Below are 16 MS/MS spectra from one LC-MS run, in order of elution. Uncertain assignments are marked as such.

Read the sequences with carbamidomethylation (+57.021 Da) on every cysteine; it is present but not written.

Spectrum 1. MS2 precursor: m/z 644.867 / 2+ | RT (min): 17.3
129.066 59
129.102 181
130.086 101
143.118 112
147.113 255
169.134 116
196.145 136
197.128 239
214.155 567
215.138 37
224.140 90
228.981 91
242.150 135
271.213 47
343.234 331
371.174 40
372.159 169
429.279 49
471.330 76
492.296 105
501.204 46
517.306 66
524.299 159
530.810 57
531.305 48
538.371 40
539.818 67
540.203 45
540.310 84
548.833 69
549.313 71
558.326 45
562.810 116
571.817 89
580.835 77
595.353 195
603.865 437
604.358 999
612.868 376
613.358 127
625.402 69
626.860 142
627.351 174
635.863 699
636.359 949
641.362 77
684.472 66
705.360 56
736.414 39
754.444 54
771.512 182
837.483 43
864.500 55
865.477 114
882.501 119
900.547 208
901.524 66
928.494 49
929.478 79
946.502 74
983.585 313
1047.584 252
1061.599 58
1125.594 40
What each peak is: p-NH3²⁺ 636.36 | p-H2O²⁺ 635.86 | a2 214.16 | p-CH4SO²⁺ 612.87 | y3 343.23 | y9-CH4SO 983.59 | y1 147.11 | y9 1047.58 | PV internal 197.13 | y8 900.55 | y7 771.51 | y1-H2O 129.10 | b3-NH3 372.16 | y9²⁺ 524.30 | b2 242.15 | b8-CH4SO 882.50 | PV-CO internal 169.13 | b10-H2O²⁺ 562.81 | y9-CH4SO²⁺ 492.30 | y1-NH3 130.09 | b2-H2O 224.14 | b10²⁺ 571.82 | b8-NH3 929.48 | y10²⁺ 580.84 | y4 471.33 | b8 946.50 | y6 684.47 | b8-H2O 928.49 | SAK(+14.02)K internal 429.28 | K(+14.02)K internal 271.21 | b4-NH3 501.20 | b3-H2O 371.17 | b10-NH3 1125.59
Call: QIM(+15.99)ESAK(+14.02)KPVK
How sure: high, 85%
Not ruled out: none of these [very low, 15%]
Modifications: oxidation on M3 and methylation on K7
Bond coverage: 8 of 10
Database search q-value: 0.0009

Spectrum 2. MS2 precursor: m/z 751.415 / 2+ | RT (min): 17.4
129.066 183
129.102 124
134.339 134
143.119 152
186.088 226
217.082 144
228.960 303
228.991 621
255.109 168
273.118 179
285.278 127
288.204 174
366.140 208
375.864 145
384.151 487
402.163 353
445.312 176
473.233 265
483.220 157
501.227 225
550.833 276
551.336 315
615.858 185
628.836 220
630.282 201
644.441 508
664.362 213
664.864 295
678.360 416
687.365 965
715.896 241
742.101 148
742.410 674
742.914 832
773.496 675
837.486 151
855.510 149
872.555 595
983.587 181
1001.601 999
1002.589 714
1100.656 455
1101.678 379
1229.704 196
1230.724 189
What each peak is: y9 1001.60 | p-NH3²⁺ 742.91 | y7 773.50 | p-H2O²⁺ 742.41 | y8 872.56 | y6 644.44 | b5-H2O 384.15 | y10 1100.66 | b14²⁺ 678.36 | b5 402.16 | y10²⁺+i 551.34 | y10²⁺ 550.83 | a6 473.23 | y14²⁺ 715.90 | b3 186.09 | b6 501.23 | b13²⁺ 628.84 | b7 630.28 | y11 1229.70 | b2 129.07 | y9-H2O 983.59 | b4 273.12 | y4 445.31 | b4-H2O 255.11 | b6-H2O 483.22 | SE internal 217.08 | y1-H2O 129.10
Call: AGGSEVEVEGK(+14.02)K(+14.02)GVK
How sure: high, 85%
Not ruled out: none of these [very low, 15%]
Modifications: methylation on K11 and methylation on K12
Bond coverage: 12 of 14
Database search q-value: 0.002

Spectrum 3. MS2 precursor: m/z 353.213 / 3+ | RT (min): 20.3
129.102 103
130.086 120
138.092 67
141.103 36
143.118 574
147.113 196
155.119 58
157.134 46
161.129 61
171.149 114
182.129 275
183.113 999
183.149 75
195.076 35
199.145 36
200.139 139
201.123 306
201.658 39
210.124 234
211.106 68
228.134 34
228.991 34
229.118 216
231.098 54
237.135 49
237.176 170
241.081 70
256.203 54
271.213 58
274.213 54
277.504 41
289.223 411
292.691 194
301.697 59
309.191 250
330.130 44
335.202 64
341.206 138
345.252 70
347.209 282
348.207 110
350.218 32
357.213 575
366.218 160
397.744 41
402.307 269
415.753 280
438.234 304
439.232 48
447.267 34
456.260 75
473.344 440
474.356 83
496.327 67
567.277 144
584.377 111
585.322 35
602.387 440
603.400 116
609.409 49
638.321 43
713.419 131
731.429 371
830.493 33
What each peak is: no ion series assigned
Call: no confident match

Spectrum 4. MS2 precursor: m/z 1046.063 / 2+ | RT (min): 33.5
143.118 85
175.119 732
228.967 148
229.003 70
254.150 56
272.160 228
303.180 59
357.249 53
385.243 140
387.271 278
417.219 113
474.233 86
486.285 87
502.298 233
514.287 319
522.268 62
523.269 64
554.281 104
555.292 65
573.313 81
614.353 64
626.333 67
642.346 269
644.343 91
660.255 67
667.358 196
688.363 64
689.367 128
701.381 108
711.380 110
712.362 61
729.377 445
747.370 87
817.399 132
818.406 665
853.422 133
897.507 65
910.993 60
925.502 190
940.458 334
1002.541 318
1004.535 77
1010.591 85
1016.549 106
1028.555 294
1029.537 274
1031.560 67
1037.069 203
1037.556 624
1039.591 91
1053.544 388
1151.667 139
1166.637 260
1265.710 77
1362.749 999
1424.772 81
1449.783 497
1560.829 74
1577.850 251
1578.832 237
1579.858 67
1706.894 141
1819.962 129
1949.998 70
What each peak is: y12 1362.75 | y1 175.12 | p-NH3²⁺ 1037.56 | y13 1449.78 | b6 729.38 | y9 1053.54 | y8 940.46 | b4 514.29 | b5 642.35 | y14 1577.85 | b2 272.16 | p-H2O²⁺ 1037.07 | y5 667.36 | y15 1706.89 | b3 385.24 | b10 1151.67 | y7 853.42 | y16 1819.96 | y3 417.22 | b6-H2O 711.38 | a6 701.38 | y4 554.28 | b13 1424.77 | y11 1265.71 | y14-NH3 1560.83 | a5 614.35 | b6-NH3 712.36 | y2 303.18 | b2-H2O 254.15 | a3 357.25
Call: K(+14.02)ELEQSPIVLSGELHNQR
How sure: moderate, 80%
Not ruled out: K(+14.02)ELEQSPVILSGELHNQR [very low, 5%]; none of these [very low, 15%]
The order of two neighbouring residues is in doubt.

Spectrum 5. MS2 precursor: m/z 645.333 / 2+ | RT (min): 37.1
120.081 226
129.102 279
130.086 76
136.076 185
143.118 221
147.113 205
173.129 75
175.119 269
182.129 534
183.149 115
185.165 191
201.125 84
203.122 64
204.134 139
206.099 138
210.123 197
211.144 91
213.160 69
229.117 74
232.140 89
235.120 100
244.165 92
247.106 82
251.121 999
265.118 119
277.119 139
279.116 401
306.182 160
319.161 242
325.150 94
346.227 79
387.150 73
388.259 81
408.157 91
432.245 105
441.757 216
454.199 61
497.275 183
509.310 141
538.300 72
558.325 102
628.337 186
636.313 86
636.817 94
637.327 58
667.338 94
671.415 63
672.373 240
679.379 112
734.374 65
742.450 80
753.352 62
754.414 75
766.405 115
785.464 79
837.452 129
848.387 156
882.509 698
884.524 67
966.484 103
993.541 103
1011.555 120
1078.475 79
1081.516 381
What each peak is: a2 251.12 | y7 882.51 | b2 279.12 | y1-H2O 129.10 | y5 672.37 | imm(F) 120.08 | y7²⁺ 441.76 | y1 147.11 | imm(Y) 136.08 | y8-H2O²⁺ 497.28 | YK(+14.02) internal 306.18 | y4 509.31 | FE internal 277.12 | y2 204.13 | y8 1011.56 | PI-CO internal 183.15 | PIYK(+14.02)Y internal 679.38 | y8-H2O 993.54 | p-NH3²⁺ 636.82 | b3 408.16 | PI internal 211.14 | y6 785.46 | y1-NH3 130.09
Call: MFEPIYK(+14.02)YGK
How sure: high, 90%
Modifications: methylation on K7
Bond coverage: 7 of 9
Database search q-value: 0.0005

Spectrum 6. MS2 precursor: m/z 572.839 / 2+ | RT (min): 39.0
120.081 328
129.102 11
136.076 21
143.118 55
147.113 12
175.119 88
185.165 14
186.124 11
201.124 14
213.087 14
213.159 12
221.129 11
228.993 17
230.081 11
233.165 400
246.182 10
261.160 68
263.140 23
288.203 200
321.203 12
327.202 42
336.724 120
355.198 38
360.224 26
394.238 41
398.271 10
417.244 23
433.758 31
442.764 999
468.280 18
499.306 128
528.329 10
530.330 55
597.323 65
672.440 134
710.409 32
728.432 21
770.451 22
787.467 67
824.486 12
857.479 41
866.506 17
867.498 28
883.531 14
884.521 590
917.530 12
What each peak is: y7²⁺ 442.76 | y7 884.52 | a2 233.17 | imm(F) 120.08 | y2 288.20 | y5 672.44 | y8²⁺ 499.31 | y5²⁺ 336.72 | y1 175.12 | b2 261.16 | y6 787.47 | PDK(+14.02)IE internal 597.32 | y4 530.33 | b7 857.48 | y6²⁺ 394.24 | PDK(+14.02) internal 355.20 | PDK(+14.02)IEI internal 710.41 | y7-H2O²⁺ 433.76 | y7-NH3 867.50 | y3 417.24 | b6 728.43 | LPDK(+14.02) internal 468.28 | y7-H2O 866.51 | PD internal 213.09
Call: FLPDK(+14.02)IEIR
How sure: high, 90%
Modifications: methylation on K5
Bond coverage: 8 of 8
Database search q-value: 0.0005

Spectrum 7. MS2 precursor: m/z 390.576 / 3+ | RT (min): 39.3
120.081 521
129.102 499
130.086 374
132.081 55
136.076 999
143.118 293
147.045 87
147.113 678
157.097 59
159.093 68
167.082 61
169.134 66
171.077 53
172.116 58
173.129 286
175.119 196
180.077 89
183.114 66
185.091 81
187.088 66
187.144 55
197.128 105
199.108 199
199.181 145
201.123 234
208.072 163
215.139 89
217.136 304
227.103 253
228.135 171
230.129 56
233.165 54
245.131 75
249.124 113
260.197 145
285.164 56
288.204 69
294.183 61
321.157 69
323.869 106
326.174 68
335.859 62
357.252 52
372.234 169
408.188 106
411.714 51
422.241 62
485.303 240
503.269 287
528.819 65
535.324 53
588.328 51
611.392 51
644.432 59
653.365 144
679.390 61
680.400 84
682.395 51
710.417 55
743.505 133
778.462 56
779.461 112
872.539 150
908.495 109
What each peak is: y1 147.11 | y1-H2O 129.10 | y1-NH3 130.09 | a2 173.13 | y8²⁺ 485.30 | b2 201.12 | y7 872.54 | y2 260.20 | y6 743.51 | y8³⁺ 323.87 | PEV internal 326.17 | b2-H2O 183.11 | y9²⁺ 528.82 | y5 644.43
Call: LSPEVLK(+14.02)ELK
How sure: moderate, 65%
Not ruled out: LSPEVLKE(+14.02)LK [very low, 20%]
The peaks do not settle the modification site.

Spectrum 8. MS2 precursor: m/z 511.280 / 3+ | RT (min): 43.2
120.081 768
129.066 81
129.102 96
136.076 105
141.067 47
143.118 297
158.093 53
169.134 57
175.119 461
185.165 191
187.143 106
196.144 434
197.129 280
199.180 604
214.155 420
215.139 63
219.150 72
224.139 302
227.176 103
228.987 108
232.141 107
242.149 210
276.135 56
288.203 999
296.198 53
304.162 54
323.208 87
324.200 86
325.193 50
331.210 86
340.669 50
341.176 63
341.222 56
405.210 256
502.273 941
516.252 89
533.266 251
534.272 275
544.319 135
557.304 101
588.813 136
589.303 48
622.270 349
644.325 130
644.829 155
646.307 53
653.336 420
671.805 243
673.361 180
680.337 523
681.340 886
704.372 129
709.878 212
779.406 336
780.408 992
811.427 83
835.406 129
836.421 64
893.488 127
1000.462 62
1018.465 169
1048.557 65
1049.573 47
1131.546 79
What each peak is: y2 288.20 | imm(F) 120.08 | a2 199.18 | y1 175.12 | y11²⁺ 653.34 | y12²⁺ 709.88 | y11-NH3²⁺ 644.83 | y10²⁺ 588.81 | y11-H2O²⁺ 644.33 | y7 835.41 | y6 704.37 | b2 227.18 | y5 557.30 | y9 1048.56 | y1-NH3 158.09
Call: LIEQAK(+14.02)MFGPDIR
How sure: high, 85%
Not ruled out: none of these [very low, 15%]
Modifications: methylation on K6
Bond coverage: 9 of 12
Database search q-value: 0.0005

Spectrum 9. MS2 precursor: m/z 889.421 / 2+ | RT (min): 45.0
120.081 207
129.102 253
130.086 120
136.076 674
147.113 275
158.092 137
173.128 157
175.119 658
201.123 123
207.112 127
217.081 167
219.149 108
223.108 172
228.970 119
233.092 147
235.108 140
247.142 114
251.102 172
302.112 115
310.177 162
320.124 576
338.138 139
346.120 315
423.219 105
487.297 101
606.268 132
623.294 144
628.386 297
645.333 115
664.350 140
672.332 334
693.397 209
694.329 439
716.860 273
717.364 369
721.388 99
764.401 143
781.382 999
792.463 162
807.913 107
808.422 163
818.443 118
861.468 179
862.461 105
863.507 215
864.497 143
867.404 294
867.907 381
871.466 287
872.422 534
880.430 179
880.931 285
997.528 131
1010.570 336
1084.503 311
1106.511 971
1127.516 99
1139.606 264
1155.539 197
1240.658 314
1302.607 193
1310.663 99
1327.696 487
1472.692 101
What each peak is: no ion series assigned
Call: not identified

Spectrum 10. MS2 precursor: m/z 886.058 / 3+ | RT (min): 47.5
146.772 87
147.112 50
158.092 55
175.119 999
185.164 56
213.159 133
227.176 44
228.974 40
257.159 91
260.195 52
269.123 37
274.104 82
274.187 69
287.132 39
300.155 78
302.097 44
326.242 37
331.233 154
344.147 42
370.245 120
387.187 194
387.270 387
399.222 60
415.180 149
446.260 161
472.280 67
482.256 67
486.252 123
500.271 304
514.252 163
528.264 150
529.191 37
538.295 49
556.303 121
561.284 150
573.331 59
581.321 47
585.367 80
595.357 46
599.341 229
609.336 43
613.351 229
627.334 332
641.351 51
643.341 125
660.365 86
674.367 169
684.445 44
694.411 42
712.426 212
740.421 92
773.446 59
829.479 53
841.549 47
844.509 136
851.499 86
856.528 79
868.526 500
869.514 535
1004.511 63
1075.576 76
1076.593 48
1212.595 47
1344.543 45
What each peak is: no ion series assigned
Call: unknown

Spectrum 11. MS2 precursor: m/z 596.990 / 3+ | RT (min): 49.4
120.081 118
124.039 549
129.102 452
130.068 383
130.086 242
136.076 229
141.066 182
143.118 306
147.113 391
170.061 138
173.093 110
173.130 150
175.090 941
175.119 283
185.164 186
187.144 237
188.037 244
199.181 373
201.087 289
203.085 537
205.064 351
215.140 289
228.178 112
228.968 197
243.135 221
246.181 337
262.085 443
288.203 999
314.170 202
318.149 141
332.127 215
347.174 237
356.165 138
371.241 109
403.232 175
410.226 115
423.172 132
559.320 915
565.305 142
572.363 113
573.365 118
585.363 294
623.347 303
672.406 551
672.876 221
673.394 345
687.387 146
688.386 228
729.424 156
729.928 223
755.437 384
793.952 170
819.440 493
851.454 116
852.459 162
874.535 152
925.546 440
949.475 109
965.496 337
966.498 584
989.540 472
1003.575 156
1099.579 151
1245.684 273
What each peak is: a2 175.09 | b2 203.09 | y1-H2O 129.10 | y1 147.11 | y2 246.18 | y10²⁺ 623.35 | y5 585.36 | y10 1245.68 | y1-NH3 130.09 | y12²⁺+i 729.93 | y11²⁺ 672.88 | b3 332.13 | AEL internal 314.17 | y13²⁺ 793.95 | y12²⁺ 729.42 | y8 1003.58 | y7 874.54 | imm(F) 120.08
Call: MAELVNQEFK(+14.02)PLEVK
How sure: high, 85%
Not ruled out: none of these [very low, 15%]
Modifications: methylation on K10
Bond coverage: 9 of 14
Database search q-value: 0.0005

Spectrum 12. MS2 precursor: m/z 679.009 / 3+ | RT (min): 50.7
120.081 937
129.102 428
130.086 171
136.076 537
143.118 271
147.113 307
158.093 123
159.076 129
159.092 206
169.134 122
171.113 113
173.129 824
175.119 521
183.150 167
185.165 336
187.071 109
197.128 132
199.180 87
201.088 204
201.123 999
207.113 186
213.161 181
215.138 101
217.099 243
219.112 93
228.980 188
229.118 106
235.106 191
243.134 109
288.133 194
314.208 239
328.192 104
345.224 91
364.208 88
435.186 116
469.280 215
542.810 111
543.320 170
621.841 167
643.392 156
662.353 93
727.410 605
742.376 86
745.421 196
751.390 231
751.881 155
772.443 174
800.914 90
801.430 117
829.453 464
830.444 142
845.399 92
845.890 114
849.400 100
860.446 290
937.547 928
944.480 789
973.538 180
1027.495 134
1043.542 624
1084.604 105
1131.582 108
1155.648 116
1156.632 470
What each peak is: imm(F) 120.08 | y8 937.55 | y18²⁺ 944.48 | y6 727.41 | y1 175.12 | b2-H2O 217.10 | y14²⁺ 751.39 | y8²⁺ 469.28 | b3-H2O 288.13 | b2 235.11 | a2 207.11 | y4 543.32 | y11²⁺ 621.84 | y1-NH3 158.09 | y10 1155.65 | b4 435.19 | y9²⁺ 542.81 | y9 1084.60 | y15²⁺ 800.91 | y6²⁺ 364.21 | y14-H2O²⁺ 742.38
Call: FSAEVGSDSAFPLPSPK(+14.02)ER
How sure: moderate, 65%
Not ruled out: FSAEVGSDSAFPLPSPKE(+14.02)R [very low, 20%]
The peaks do not settle the modification site.

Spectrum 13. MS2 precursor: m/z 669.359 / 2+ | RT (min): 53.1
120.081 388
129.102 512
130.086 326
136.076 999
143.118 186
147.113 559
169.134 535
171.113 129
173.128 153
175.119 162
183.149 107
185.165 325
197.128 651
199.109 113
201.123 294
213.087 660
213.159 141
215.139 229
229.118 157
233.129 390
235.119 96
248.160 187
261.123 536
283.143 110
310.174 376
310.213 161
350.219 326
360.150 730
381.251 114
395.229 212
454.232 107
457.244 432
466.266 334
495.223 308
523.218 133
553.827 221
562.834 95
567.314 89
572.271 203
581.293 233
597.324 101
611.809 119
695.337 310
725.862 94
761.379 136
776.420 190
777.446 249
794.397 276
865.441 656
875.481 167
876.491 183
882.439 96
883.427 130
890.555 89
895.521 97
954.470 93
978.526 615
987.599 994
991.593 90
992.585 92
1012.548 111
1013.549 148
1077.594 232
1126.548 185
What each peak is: imm(Y) 136.08 | y8 865.44 | y9 978.53 | y1 147.11 | b2 261.12 | y1-H2O 129.10 | a2 233.13 | imm(F) 120.08 | y4 466.27 | y1-NH3 130.09 | y6 695.34 | y7 794.40 | y5 581.29 | y10 1077.59 | y3 395.23 | y2 248.16 | PVI internal 310.21 | PVIA internal 381.25
Call: YPVIAVNN(+0.98)AFTK
How sure: high, 95%
Modifications: deamidation on N8
Bond coverage: 10 of 11
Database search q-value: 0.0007

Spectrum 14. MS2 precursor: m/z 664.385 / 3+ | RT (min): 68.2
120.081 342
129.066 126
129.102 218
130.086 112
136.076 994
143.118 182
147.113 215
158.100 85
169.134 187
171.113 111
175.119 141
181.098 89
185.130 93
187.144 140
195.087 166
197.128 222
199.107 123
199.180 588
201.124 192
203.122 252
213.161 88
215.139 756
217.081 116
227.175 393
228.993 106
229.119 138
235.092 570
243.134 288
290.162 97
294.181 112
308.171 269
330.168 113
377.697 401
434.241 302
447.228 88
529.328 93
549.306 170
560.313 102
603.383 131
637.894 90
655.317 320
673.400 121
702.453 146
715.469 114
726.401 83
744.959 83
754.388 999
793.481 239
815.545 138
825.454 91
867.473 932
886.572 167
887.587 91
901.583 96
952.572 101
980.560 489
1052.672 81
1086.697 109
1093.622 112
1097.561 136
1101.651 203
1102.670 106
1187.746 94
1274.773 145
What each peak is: imm(Y) 136.08 | a2 215.14 | b2 243.13 | y15²⁺ 793.48 | y1-H2O 129.10 | y1 147.11 | y8 886.57 | y6 702.45 | y12 1274.77 | y7 815.55 | y5 603.38 | y1-NH3 130.09 | y10 1086.70 | y11 1187.75 | y15³⁺ 529.33 | y12²⁺ 637.89 | y14²⁺ 744.96
Call: EIYPTLSTSLALVNSLK(+14.02)K
How sure: high, 85%
Not ruled out: none of these [very low, 15%]
Modifications: methylation on K17
Bond coverage: 11 of 17
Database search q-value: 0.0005

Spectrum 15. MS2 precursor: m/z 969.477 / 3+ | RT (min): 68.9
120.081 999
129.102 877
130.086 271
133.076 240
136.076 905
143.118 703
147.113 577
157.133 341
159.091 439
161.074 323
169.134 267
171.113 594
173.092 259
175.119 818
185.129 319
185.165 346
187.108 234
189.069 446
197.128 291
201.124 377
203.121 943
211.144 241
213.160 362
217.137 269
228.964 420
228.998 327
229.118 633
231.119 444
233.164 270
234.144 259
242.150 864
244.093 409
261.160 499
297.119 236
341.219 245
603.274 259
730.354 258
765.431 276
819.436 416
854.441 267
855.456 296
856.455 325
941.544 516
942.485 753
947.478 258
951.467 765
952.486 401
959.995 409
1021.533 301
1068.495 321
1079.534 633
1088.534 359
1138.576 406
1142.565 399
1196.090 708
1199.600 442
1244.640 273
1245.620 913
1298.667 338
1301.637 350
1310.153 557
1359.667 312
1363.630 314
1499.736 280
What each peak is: imm(F) 120.08 | y21²⁺ 1245.62 | imm(Y) 136.08 | y1-H2O 129.10 | y20²⁺ 1196.09 | y1 147.11 | y22²⁺ 1310.15 | b2 189.07 | y19²⁺ 1138.58 | y22-NH3²⁺ 1301.64 | a2 161.07 | y23²⁺ 1359.67 | y17²⁺ 1021.53 | y13²⁺ 765.43 | y1-NH3 130.09
Call: GMVEVDSFYFSDLERPKPFFVPGS(+27.99)K
How sure: very low, 15%
Not ruled out: GMVEVDSFYFSDLERPK(+27.99)PFFVPGSK [very low, 10%]; none of these [moderate, 75%]
The peaks do not settle the modification site.

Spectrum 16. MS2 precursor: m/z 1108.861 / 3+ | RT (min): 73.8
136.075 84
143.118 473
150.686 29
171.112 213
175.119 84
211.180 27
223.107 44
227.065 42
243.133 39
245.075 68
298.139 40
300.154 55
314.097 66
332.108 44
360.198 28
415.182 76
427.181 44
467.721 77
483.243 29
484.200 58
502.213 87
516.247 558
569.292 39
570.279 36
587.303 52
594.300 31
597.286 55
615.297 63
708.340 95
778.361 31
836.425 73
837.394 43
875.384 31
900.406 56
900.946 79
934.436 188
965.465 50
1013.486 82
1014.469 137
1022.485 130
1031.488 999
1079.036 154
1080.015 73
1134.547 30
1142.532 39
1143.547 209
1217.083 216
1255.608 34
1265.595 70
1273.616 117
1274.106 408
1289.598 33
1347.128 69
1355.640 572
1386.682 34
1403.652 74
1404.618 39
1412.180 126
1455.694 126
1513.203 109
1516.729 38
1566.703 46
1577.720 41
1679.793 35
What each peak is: no ion series assigned
Call: no reliable match

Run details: Recorded for this sample: organism: Metallosphaera javensis; material: whole cells; treatment: none (host monoculture). Protein cleavage by trypsin. MS2 spectra: HCD, acquired on Orbitrap Exploris 480.